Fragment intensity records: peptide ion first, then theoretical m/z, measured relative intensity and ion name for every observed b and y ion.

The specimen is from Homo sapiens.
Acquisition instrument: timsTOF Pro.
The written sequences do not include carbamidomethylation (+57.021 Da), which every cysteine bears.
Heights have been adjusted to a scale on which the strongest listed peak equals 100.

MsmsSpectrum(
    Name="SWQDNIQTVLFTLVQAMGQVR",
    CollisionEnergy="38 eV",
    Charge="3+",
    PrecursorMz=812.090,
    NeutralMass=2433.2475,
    mz=np.array([274.119,274.187,402.246,459.267,590.308,631.247,661.345,744.331,789.404,872.390,888.472,973.437,1001.556,1102.604,1185.590,1249.672,1362.756]),
    intensity=np.array([72,78,40,57,46,31,51,16,100,45,60,9,62,35,65,23,43]),
    ion=["b2","y2","y3","y4","y5","b5","y6","b6","y7","b7","y8","b8","y9","y10","b10","y11","y12"]
)

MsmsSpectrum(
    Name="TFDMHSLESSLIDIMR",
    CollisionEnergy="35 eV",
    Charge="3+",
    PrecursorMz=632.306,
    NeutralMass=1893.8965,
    mz=np.array([419.243,534.270,632.250,647.354,823.897,847.471,934.503,961.408,1048.440,1063.545,1176.629]),
    intensity=np.array([41,50,43,56,80,100,75,21,46,21,40]),
    ion=["y3","y4","b5","y5","y14^2","y7","y8","b8","b9","y9","y10"]
)

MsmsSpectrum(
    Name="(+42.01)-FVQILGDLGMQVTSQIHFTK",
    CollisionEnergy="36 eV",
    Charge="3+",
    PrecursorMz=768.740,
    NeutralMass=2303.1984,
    mz=np.array([532.288,645.372,660.342,831.419,887.961,944.503,985.535]),
    intensity=np.array([100,42,38,60,75,72,57]),
    ion=["y4","y5","y11^2","y15^2","y16^2","y17^2","b9"]
)

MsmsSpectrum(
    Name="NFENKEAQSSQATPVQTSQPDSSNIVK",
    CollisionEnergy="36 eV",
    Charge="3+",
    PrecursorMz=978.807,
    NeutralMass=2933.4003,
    mz=np.array([359.265,560.340,718.326,750.389,762.342,762.399,800.912,816.387,833.379,859.452,900.460,930.940,961.437,974.456,987.511,1038.485,1048.469,1051.522,1074.543,1135.501,1175.590,1334.597,1394.655,1402.717,1435.645]),
    intensity=np.array([56,68,61,73,7,63,65,69,33,76,74,69,18,80,21,100,45,43,30,58,46,56,38,26,9]),
    ion=["y3","y5","b13^2","y14^2","b6","y7","y15^2","b15^2","b7","y8","y17^2","b17^2","b8","b18^2","y9","b19^2","b9","y20^2","y10","b10","y11","b12","b26^2","y13","b13"]
)

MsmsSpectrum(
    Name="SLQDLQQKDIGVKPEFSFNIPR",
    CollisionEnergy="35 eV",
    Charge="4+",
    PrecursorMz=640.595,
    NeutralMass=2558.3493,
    mz=np.array([329.182,553.785,646.367,695.878,880.468,1106.563]),
    intensity=np.array([66,57,83,69,94,100]),
    ion=["b3","y9^2","y5","y12^2","y7","y9"]
)

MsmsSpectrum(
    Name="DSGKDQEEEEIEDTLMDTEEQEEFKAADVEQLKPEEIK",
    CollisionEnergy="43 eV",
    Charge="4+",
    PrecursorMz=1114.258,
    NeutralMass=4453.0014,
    mz=np.array([557.311,606.845,615.335,803.324,859.866,889.353,925.386,1147.439,1195.092,1621.670]),
    intensity=np.array([26,100,59,75,74,66,75,71,72,45]),
    ion=["y9^2","y10^2","y5","b14^2","b15^2","b8","b16^2","b10","y20^2","b28^2"]
)

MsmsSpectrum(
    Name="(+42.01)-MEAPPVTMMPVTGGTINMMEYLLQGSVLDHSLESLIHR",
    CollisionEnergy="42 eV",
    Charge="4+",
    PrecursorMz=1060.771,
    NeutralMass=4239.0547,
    mz=np.array([303.101,374.138,471.191,625.378,768.360,845.947,902.489,1040.563,1091.596,1170.604,1293.146,1507.757]),
    intensity=np.array([35,67,66,43,41,100,68,46,71,31,51,27]),
    ion=["b2","b3","b4","y5","b7","y15^2","y16^2","y18^2","y9","y20^2","y22^2","y27^2"]
)

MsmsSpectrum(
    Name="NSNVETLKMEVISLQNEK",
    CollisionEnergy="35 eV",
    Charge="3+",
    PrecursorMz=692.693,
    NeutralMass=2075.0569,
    mz=np.array([390.198,518.257,544.236,645.284,718.373,766.921,831.443,831.457,880.977,930.525,937.998,1146.546,1190.609,1318.703]),
    intensity=np.array([73,36,100,72,64,60,56,66,8,58,100,9,62,25]),
    ion=["y3","y4","b5","b6","y6","y13^2","y14^2","y7","y15^2","y8","y16^2","b10","y10","y11"]
)

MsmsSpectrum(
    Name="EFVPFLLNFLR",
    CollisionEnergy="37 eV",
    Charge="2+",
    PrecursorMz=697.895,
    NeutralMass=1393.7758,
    mz=np.array([277.118,435.271,549.314,662.398,775.482,846.476,922.551,1019.604]),
    intensity=np.array([58,93,48,100,32,53,47,64]),
    ion=["b2","y3","y4","y5","y6","b7","y7","y8"]
)

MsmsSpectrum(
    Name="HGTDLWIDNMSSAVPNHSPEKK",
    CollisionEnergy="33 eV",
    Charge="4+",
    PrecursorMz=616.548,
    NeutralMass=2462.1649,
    mz=np.array([411.162,412.208,468.749,524.246,588.335,597.317,640.833,710.326,823.410,877.431,936.490]),
    intensity=np.array([100,60,65,82,39,72,77,23,85,62,56]),
    ion=["b4","b7^2","y8^2","b5","y5","y11^2","y12^2","b6","b7","y16^2","y8"]
)